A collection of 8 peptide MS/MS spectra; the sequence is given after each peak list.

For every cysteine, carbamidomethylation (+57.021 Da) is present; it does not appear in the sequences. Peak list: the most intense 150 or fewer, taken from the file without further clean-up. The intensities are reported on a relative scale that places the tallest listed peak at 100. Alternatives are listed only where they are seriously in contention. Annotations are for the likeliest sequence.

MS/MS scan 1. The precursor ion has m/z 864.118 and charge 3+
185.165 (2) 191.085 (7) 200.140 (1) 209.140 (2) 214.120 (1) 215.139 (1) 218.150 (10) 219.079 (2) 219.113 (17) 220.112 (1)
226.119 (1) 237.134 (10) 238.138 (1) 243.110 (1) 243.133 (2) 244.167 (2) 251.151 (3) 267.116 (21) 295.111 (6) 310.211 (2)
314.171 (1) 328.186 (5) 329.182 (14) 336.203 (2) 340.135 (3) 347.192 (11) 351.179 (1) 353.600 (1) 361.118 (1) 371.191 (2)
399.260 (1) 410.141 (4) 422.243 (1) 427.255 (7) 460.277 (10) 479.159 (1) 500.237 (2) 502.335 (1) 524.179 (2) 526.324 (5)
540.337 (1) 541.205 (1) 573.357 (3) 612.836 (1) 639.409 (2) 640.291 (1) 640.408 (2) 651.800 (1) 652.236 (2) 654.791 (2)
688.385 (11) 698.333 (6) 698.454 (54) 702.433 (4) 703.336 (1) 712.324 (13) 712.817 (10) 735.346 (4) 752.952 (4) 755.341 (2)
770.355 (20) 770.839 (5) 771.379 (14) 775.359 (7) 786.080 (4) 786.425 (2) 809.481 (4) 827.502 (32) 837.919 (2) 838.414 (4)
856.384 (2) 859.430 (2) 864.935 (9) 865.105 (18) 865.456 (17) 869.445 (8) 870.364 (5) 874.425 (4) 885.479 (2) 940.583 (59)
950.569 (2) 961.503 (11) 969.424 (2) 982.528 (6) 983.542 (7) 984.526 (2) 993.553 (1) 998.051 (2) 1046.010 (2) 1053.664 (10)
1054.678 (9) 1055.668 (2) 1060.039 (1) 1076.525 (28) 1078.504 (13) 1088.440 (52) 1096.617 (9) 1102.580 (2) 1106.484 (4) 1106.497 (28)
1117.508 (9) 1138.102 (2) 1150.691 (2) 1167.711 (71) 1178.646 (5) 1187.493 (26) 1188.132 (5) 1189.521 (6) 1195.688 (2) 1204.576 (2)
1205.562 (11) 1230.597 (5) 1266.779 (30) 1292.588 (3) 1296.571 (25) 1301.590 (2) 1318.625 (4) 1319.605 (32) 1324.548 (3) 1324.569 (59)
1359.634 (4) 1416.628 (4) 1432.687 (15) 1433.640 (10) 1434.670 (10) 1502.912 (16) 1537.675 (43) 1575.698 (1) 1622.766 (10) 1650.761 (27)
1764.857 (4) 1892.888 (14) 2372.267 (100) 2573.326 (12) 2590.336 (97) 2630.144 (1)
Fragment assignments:
mz,ion
191.085,a2
209.140,internal-VH-CO
214.120,internal-VN
215.139,internal-IT
219.079,b2
237.134,internal-VH
238.138,internal-VH isotope
243.133,internal-LE
310.211,internal-PVI
336.203,internal-VHV
351.179,internal-HVN
502.335,y4
698.454,y6
712.324,b13²⁺
809.481,y14²⁺
827.502,y7
940.583,y8
993.553,y17-NH3²⁺
1053.664,y9
1088.440,b10
1138.102,y20²⁺
1150.691,y10-NH3
1167.711,y10
1266.779,y11
1296.571,a12
1324.569,b12
1502.912,y13
1537.675,b14
1622.766,a15
1650.761,b15
1892.888,b17
2372.267,y21
2590.336,prec
Plausible peptides: {"SMPGNTNRDDVHVNILEPVIITR": "99%"}
Mods: none | Explained intensity: 55% | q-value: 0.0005 | Precursor neutral mass: 2589.332 Da | Stretches of unproven order: S1-M2, G4-D9, V11-H12, P18-V19, I20-R23

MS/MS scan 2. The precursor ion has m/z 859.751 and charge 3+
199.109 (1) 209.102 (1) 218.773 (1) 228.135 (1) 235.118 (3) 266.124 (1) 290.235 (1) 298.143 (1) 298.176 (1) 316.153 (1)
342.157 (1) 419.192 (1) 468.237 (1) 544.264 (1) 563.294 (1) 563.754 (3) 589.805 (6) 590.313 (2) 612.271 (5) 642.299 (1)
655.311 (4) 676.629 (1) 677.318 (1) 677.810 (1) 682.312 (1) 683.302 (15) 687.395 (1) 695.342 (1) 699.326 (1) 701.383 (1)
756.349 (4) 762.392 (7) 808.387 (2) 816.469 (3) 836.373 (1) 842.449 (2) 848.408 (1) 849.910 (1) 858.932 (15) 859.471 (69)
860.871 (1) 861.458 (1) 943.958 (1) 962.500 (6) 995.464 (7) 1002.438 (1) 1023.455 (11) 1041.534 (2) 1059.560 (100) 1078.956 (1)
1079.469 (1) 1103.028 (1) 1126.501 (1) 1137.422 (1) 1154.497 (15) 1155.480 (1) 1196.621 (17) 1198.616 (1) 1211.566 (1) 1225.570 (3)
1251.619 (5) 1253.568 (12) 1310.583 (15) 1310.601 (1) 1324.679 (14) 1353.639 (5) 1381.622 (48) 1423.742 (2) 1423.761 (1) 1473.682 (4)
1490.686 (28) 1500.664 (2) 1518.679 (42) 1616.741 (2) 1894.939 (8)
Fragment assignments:
mz,ion
199.109,internal-PT
209.102,internal-HA
228.135,internal-VGA
235.118,internal-HP
266.124,internal-GAH
298.176,internal-PTV
342.157,b6²⁺
419.192,b8²⁺
563.294,y5
589.805,y11-H2O²⁺
612.271,b5
655.311,a6
682.312,b13-H2O²⁺
683.302,b6
762.392,y7
861.458,y8
943.958,b18²⁺
962.500,y9
995.464,a9
1023.455,b9
1059.560,y10
1126.501,a10
1154.497,b10
1196.621,y11
1225.570,a11
1253.568,b11
1310.583,b12
1324.679,y13
1381.622,b13
1423.742,y14
1490.686,a14
1500.664,b14-H2O
1518.679,b14
1894.939,y18
Plausible peptides: {"RCGTHAPGWMVGAHPTVAQGMVTR": "99%"}
Mods: only the fixed ones | Explained intensity: 73% | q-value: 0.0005 | Precursor neutral mass: 2576.231 Da | Stretches of unproven order: R1-H5, P7-G8, G20-R24

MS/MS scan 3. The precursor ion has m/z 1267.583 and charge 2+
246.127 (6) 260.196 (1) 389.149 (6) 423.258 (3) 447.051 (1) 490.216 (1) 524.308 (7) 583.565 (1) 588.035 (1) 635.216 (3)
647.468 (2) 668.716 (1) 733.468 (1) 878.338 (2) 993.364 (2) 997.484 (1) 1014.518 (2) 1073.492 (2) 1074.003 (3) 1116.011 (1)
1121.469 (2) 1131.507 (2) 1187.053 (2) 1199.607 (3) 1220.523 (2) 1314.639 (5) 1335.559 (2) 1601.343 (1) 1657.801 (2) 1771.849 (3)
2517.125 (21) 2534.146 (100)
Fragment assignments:
mz,ion
246.127,a2
260.196,y2
389.149,b3
423.258,y3
524.308,y4
635.216,b5
878.338,b7
993.364,b8
1121.469,b9
1199.607,y9
1220.523,b10
1314.639,y10
1335.559,b11
1771.849,y14
2534.146,prec
Plausible peptides: {"CIDMDKDDKVDWNEFVTYLK": "99%"}
Mods: only the fixed ones | Explained intensity: 76% | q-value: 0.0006 | Precursor neutral mass: 2533.151 Da | Stretches of unproven order: C1-D3, M4-D5, W12-V16, L19-K20

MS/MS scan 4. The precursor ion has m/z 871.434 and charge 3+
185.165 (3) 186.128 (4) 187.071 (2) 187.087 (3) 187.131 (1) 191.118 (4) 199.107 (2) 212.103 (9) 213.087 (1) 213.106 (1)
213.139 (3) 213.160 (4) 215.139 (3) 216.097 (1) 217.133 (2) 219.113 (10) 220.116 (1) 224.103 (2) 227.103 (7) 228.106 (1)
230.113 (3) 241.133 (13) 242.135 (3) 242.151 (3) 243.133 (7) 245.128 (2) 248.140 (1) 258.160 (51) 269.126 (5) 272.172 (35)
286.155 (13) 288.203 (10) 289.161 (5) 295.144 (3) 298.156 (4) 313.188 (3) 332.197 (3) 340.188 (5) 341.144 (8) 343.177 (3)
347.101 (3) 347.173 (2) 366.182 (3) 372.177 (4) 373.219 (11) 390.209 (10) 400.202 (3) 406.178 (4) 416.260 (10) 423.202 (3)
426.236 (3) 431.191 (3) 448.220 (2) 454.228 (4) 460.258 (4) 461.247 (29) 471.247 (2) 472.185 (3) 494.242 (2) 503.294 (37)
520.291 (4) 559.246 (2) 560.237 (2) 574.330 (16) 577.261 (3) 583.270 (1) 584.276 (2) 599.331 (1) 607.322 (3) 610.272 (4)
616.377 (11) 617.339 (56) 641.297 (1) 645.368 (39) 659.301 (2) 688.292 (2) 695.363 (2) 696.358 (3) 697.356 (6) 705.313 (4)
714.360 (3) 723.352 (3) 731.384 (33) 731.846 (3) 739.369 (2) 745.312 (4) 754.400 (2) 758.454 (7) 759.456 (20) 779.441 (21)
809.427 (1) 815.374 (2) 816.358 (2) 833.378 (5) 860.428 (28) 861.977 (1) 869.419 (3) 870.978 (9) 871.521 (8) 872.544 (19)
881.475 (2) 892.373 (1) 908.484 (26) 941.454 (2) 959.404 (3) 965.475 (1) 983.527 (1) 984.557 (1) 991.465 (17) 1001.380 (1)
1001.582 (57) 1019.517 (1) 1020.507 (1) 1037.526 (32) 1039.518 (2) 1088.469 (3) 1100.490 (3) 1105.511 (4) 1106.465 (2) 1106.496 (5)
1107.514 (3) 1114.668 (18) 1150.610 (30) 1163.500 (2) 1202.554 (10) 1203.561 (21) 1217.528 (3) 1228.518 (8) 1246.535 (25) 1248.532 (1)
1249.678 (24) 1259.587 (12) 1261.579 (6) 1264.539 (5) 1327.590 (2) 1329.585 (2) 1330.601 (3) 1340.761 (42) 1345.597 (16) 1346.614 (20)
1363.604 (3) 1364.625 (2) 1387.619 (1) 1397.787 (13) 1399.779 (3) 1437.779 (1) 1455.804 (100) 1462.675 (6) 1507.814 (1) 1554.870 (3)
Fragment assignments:
mz,ion
212.103,b2-H2O
213.087,b2-NH3
213.106,b2-H2O isotope
216.097,internal-AGS
230.113,b2
288.203,y2
372.177,internal-LEE
416.260,y3
431.191,b4-NH3
448.220,b4
471.247,internal-VLEE
503.294,y4
559.246,b5-H2O
560.237,b5-NH3
577.261,b5
616.377,y5
688.292,b6-NH3
705.313,b6
745.312,b7-NH3
779.441,y6
809.427,y14-H2O²⁺
815.374,b8-H2O
816.358,b8-NH3
833.378,b8
908.484,y7
1019.517,y8-H2O
1020.507,y8-NH3
1037.526,y8
1088.469,b11-H2O
1106.465,b11
1150.610,y9
1163.500,b12
1246.535,b13-H2O
1249.678,y10
1264.539,b13
1345.597,b14-H2O
1363.604,b14
1462.675,b15
Plausible peptides: {"QTAFEQGAGSEGTVVLEEYLSQLR": "99%"}
Mods: none | Explained intensity: 25% | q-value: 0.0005 | Precursor neutral mass: 2611.280 Da | Stretches of unproven order: Q1-T2, A3-F4, G7-A8, G9-E11, L23-R24

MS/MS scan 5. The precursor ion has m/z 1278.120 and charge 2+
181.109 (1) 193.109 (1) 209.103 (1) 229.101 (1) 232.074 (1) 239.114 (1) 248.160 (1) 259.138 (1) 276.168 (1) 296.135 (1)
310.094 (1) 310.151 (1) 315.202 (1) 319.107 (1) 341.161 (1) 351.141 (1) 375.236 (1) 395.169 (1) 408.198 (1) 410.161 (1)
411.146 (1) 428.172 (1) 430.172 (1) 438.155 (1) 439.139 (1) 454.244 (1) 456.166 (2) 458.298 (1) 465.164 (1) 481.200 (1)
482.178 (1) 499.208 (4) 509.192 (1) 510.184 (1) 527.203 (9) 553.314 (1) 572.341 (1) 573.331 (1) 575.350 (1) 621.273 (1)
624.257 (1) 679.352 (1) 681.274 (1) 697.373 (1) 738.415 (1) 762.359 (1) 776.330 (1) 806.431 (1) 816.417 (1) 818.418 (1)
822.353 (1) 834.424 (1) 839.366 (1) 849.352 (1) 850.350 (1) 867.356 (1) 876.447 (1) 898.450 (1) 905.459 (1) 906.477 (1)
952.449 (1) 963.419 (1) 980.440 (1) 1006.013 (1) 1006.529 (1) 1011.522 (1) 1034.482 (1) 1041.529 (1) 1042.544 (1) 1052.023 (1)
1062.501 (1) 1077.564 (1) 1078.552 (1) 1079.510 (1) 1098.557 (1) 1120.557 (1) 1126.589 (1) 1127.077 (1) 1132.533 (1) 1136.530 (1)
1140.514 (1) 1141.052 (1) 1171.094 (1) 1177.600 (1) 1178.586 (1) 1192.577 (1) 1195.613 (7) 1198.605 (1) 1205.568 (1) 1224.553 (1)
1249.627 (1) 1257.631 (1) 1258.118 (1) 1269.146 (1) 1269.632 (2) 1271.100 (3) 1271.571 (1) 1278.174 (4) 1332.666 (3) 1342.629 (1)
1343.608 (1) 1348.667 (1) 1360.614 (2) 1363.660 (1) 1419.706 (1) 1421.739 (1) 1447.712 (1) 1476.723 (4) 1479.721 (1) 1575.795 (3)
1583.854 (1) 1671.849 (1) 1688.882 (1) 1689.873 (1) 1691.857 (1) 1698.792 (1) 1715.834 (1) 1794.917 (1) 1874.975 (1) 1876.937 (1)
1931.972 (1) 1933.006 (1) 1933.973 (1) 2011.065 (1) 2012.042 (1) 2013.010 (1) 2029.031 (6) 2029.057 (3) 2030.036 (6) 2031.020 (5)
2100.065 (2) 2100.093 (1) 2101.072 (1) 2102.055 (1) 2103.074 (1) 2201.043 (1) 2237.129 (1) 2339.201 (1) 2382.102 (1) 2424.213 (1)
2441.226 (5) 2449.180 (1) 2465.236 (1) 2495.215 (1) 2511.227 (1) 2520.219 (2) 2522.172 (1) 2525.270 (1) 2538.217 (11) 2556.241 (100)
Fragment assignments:
mz,ion
259.138,y2-NH3
276.168,y2
296.135,internal-GTH
310.151,internal-THA
319.107,b3
341.161,internal-PGW
375.236,y3
428.172,a4
438.155,b4-H2O
454.244,internal-PGWI
456.166,b4
499.208,a5
509.192,b5-H2O
527.203,b5
553.314,internal-PGWIV
575.350,y5
621.273,internal-PSLCY
624.257,b6
681.274,b7
738.415,y6
839.366,a8
849.352,b8-H2O
867.356,b8
898.450,y7
952.449,a9
980.440,b9
1006.013,y18-H2O²⁺
1011.522,y8
1041.529,y19-H2O²⁺
1079.510,b10
1098.557,y9
1136.530,b11
1177.600,y10-H2O
1178.586,y10-NH3
1195.613,y10
1332.666,y11
1360.614,b13
1419.706,y12
1476.723,y13
1575.795,y14
1671.849,y15-NH3
1688.882,y15
1931.972,y17
2029.031,y18
2030.036,y18 isotope
2100.065,y19
2101.072,y19 isotope
2237.129,y20
Plausible peptides: {"CGTHAPGWIVGSHPSLCYSLVTR": "90%"}
Mods: only the fixed ones | Explained intensity: 28% | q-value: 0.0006 | Precursor neutral mass: 2554.225 Da | Stretches of unproven order: C1-T3, S19-L20, T22-R23

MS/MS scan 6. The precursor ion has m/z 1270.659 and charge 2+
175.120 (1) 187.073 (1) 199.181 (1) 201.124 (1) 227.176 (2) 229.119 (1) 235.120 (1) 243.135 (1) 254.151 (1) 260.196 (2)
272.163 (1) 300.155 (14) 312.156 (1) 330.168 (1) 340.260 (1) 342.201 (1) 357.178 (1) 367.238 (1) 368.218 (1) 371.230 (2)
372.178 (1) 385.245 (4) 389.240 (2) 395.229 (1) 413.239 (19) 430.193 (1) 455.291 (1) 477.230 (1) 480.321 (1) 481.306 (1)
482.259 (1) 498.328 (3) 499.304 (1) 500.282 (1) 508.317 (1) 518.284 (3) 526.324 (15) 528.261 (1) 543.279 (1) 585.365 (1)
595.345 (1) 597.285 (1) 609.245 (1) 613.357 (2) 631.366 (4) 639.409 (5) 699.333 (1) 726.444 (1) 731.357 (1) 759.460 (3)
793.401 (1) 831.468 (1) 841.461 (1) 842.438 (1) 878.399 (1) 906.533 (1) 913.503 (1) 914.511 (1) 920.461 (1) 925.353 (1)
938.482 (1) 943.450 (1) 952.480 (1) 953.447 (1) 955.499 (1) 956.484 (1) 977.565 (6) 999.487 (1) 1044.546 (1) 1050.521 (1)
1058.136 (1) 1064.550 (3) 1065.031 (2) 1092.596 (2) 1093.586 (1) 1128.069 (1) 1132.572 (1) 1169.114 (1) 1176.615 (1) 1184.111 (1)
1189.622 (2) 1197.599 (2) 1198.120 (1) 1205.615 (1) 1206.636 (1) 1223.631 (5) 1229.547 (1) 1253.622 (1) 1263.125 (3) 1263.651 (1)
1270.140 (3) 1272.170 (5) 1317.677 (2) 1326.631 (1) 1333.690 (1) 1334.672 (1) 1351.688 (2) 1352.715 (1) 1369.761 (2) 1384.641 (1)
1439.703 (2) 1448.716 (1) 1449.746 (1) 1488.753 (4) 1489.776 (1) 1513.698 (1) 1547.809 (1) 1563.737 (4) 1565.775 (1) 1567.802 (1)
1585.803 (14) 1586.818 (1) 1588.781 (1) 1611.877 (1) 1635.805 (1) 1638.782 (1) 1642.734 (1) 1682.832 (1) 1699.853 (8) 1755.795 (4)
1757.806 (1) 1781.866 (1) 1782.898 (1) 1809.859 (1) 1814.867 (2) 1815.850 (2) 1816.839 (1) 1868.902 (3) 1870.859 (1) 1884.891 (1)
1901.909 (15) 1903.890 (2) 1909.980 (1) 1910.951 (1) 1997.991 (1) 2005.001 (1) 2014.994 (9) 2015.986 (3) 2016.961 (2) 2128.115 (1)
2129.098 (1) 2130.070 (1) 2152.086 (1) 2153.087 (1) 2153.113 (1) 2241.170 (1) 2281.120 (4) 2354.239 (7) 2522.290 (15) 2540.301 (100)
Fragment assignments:
mz,ion
187.073,b2
199.181,internal-LL-CO
201.124,internal-IS
227.176,internal-LL
229.119,internal-DL
235.120,internal-PH
243.135,internal-LE
260.196,y2
272.163,a3
300.155,b3
340.260,internal-LLI
342.201,internal-DLL
371.230,y3-H2O
372.178,internal-LEE
385.245,a4
389.240,y3
395.229,b4-H2O
413.239,b4
430.193,internal-ISDN
498.328,a5
508.317,b5-H2O
518.284,y4
526.324,b5
609.245,internal-PHQMD
613.357,y5-H2O
631.366,y5
639.409,b6
726.444,b7
759.460,y6
793.401,y13²⁺
841.461,b8
906.533,y7
938.482,b9-NH3
955.499,b9
977.565,y8
999.487,y17-NH3²⁺
1064.550,y18²⁺
1092.596,y9
1169.114,y20-NH3²⁺
1189.622,b11
1197.599,b21²⁺
1205.615,y10-H2O
1223.631,y10
1317.677,b12
1333.690,y11-H2O
1334.672,y11-NH3
1351.688,y11
1448.716,b13
1488.753,y12
1563.737,b14
1567.802,y13-H2O
1585.803,y13
1586.818,y13 isotope
1682.832,y14-NH3
1699.853,y14
1781.866,b16
1814.867,y15
1884.891,y16-NH3
1901.909,y16
2005.001,b18-H2O
2014.994,y17
2015.986,y17 isotope
2152.086,b19
2153.087,b19 isotope
2241.170,y19
2281.120,b20
2354.239,y20
2540.301,prec
Plausible peptides: {"ADLLIISDNPHQMDAFKLEEIK": "99%"}
Mods: none | Explained intensity: 79% | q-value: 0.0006 | Precursor neutral mass: 2539.303 Da | Stretches of unproven order: A1-D2

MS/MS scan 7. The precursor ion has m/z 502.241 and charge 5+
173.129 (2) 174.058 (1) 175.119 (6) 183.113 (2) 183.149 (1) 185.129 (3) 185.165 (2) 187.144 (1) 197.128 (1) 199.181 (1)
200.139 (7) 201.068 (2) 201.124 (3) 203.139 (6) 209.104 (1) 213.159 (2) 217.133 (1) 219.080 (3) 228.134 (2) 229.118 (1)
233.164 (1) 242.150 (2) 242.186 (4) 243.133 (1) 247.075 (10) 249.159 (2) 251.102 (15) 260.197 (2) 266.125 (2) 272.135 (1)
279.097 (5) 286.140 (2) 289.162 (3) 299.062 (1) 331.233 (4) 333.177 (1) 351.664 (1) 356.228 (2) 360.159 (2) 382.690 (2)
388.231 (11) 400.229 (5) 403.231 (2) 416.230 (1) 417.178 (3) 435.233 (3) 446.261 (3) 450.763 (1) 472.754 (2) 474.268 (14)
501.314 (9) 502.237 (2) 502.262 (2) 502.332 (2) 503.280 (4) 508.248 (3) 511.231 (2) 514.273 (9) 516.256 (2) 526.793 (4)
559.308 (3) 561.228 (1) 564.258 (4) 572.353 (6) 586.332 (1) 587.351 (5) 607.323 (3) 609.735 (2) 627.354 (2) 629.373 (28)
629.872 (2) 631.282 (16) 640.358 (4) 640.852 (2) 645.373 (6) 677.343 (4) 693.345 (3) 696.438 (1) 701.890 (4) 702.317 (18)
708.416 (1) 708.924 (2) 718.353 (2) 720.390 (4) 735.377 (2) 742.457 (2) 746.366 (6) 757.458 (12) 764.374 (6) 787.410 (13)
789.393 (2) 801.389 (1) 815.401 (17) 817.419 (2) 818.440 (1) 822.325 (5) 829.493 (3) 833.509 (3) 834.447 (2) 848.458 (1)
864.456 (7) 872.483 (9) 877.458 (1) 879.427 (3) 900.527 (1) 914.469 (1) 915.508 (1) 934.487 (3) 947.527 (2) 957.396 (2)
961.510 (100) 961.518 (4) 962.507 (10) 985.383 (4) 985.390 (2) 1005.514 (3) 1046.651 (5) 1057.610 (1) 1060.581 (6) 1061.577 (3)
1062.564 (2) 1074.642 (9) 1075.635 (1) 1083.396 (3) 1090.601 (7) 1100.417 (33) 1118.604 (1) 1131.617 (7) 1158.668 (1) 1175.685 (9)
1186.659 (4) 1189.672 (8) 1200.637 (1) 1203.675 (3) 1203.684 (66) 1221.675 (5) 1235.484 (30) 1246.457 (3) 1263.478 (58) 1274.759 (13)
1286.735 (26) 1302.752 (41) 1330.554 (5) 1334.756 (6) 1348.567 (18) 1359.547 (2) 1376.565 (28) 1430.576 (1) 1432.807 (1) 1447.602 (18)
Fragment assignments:
mz,ion
242.186,y2-H2O
251.102,a2
260.197,y2
279.097,b2
331.233,y3
446.261,y4
502.237,prec⁵⁺
516.256,internal-PFRD
631.282,internal-PFRDD
702.317,internal-PFRDDA
864.456,y7
957.396,a8
961.510,y8
962.507,y8 isotope
985.390,b8
1060.581,y9
1061.577,y9 isotope
1083.396,b9-NH3
1100.417,b9
1131.617,y10
1235.484,a10
1246.457,b10-NH3
1263.478,b10
1348.567,a11
1359.547,b11-NH3
1376.565,b11
1430.576,b12-NH3
1447.602,b12
Plausible peptides: {"DYFNNHHGDYLAVPFRDDALK": "99%"}
Mods: none | Explained intensity: 42% | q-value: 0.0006 | Precursor neutral mass: 2506.169 Da | Stretches of unproven order: D1-Y2, F3-G8, F15-D17, L20-K21

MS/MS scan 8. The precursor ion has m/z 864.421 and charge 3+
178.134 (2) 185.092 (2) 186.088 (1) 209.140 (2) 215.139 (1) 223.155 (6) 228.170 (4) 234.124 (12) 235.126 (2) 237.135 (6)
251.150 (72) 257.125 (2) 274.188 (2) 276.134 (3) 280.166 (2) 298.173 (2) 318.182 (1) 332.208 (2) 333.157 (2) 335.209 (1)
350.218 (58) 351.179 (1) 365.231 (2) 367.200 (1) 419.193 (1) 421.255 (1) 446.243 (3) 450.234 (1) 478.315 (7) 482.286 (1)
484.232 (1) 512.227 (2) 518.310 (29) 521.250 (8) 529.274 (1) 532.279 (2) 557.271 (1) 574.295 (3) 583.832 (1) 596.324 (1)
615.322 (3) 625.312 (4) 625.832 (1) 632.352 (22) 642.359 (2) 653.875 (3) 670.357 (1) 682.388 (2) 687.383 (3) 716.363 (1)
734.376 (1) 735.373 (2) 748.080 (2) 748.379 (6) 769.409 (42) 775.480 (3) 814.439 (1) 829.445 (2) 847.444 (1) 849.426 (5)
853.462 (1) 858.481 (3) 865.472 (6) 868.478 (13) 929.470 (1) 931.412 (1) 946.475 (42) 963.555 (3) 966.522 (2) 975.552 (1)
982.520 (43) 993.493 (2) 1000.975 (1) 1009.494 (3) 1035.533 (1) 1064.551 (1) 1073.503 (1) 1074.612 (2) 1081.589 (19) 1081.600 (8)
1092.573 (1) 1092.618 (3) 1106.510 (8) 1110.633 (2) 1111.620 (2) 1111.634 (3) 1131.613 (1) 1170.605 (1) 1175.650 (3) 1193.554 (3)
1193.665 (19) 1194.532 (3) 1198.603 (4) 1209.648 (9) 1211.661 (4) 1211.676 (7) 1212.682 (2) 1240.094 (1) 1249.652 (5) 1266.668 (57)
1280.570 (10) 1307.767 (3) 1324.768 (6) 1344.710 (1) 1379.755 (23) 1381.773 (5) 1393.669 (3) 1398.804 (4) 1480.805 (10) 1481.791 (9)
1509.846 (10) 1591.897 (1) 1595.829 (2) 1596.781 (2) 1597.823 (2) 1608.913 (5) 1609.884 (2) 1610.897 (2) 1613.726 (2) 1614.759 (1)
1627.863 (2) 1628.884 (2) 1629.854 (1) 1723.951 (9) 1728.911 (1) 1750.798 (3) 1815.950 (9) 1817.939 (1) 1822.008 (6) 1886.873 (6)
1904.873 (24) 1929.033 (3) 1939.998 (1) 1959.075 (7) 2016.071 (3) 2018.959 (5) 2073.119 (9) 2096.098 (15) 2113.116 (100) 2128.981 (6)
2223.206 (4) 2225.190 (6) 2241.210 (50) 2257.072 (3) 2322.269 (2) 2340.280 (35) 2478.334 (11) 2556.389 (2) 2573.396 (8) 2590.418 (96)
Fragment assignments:
mz,ion
318.182,b3
446.243,b4
521.250,y5
557.271,b5-NH3
574.295,b5
670.357,b6-NH3
687.383,b6
734.376,b14-H2O²⁺
748.379,y7
849.426,y8
946.475,y9
1000.975,y19-NH3²⁺
1009.494,y19²⁺
1035.533,b10
1073.503,y20²⁺
1106.510,y10
1170.605,a11
1193.554,y11
1198.603,b11
1280.570,y12
1393.669,y13
1613.726,y15
1750.798,y16
1886.873,y18-H2O
1904.873,y18
2128.981,y20-NH3
2257.072,y21-NH3
Plausible peptides: {"LGFQQLPGHGYLSSCPTNLGTGMR": "90%"}
Mods: only the fixed ones | Explained intensity: 13% | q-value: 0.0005 | Precursor neutral mass: 2590.241 Da | Stretches of unproven order: L1-F3, P7-G8, N18-L19, G20-R24

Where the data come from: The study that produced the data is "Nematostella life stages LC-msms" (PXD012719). This sample is of Nematostella vectensis origin. The sample was digested using trypsin. What were the spectra measured on? Q Exactive. Multiply charged fragments may be listed at their singly charged m/z, since the data were charge-deconvoluted.